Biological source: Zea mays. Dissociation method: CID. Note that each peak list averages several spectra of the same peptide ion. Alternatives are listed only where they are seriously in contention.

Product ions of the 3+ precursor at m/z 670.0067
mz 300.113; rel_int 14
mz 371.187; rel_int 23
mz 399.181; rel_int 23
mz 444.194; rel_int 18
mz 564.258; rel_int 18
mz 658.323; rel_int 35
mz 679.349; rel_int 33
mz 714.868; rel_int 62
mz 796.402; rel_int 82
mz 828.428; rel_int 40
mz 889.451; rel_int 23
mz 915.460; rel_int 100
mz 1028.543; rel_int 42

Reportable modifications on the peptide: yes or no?
The answer is yes: carbamidomethylation on C17.

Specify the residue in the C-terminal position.
Lysine [K].

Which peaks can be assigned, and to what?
{"300.113": "b3-H2O", "399.181": "b4-H2O", "444.194": "y3", "658.323": "y5", "679.349": "y12^2", "714.868": "y13^2", "796.402": "y14^2", "828.428": "y7", "889.451": "y16^2", "915.460": "y8", "1028.543": "y9"}

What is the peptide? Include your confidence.
ETSVYATDIISGITIHC(+57.02)K 0.99